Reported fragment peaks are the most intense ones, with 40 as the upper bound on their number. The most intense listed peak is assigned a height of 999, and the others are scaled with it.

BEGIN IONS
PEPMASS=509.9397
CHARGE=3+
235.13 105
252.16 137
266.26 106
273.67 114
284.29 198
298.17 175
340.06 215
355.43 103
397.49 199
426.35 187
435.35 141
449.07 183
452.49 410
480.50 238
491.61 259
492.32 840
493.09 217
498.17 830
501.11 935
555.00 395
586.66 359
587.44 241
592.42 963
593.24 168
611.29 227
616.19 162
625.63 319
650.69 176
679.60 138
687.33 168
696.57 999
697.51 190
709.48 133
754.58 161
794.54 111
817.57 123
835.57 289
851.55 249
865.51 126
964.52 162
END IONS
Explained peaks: {"298.17": "y_2+ +LR[Label:13C(6)15N(4)]", "435.35": "y_3+ +H", "679.60": "y_5+ +DE", "794.54": "y_6+ +D", "851.55": "y_7+ +G", "426.35": "y_7++", "555.00": "y_9++ +AW", "611.29": "y_10++ +I", "696.57": "y_12++ +GI", "491.61": "b_5+", "964.52": "b_9+", "616.19": "b_11++ +EH"}
Best match: K[Label:13C(6)15N(2)]GIIAWGDDEHLR[Label:13C(6)15N(4)]
Posterior probability: 99%
Modifications: a heavy SILAC label on K1 and a heavy SILAC label on R13; Chemical formula: C55[13C]12H104N14[15N]6O20; Precursor error: +0.8 ppm; Share of listed intensity explained: 28%; From protein: UDP-N-acetylmuramate--L-alanine ligase (murC, A6QHS3); Position in protein: 198-210; Organism: Staphylococcus aureus; Observed mass: 1526.797 Da

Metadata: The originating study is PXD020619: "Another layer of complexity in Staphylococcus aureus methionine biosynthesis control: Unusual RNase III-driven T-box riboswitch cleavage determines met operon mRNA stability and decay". Taxon: Staphylococcus aureus subsp. aureus str. Newman. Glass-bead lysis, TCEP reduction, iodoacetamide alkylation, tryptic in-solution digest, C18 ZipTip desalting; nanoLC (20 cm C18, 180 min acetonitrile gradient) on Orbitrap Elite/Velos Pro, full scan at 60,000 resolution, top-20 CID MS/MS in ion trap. Experimental condition: strain: Newman; material: cells; medium: chemically defined medium without methionine; treatment: methionine addition after methionine deprivation; dose: 10 mM methionine. Proteins were subjected to digestion with trypsin. Low-resolution MS/MS; allow 0.5 m/z on fragment masses.